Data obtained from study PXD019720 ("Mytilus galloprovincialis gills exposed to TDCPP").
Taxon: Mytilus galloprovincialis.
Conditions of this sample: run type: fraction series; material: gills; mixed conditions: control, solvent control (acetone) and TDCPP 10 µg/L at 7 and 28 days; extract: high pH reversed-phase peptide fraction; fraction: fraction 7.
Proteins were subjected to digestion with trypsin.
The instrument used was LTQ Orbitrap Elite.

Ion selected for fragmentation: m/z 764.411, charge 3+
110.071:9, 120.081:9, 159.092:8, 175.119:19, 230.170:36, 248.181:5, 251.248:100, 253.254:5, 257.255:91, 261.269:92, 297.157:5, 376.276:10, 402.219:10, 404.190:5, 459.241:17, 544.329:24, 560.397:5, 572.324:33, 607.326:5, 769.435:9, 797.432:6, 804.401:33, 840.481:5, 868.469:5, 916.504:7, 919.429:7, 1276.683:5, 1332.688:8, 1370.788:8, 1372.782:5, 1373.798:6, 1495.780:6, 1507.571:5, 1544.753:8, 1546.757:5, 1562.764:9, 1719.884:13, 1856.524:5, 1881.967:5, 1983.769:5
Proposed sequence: (tmt)-GDGLPQAFK(tmt)DLWTNDR
ID confidence: secure, 99%
Other candidates: none
Chemical formula: C97[13C]8H161N25[15N]2O30
Calculated mass: 2290.2112 Da
Intensity explained: 41%
From protein: Uncharacterized protein (MGAL_10B063965, A0A8B6E9W8)
Neutral mass: 2290.211 Da
Order taken from the database: G1-D2, P5-Q6, L11-T13, N14-D15
Fragment assignments: tag ion = 230.17, y6+ = 804.40, b4+ = 572.32, a4+ = 544.33, y1+ = 175.12, b3+ = 459.24, y12+ = 1719.88, b2+ = 402.22, a6+ = 769.44, immonium F = 120.08, immonium W = 159.09, y7+ = 919.43, int PQAFK(tmt)D = 916.50, b9+ isotope = 1373.80, b6+ = 797.43, b7+ = 868.47, y3+ = 404.19, int PQA = 297.16, y8+ = 1276.68, b9+ = 1372.78, a7+ = 840.48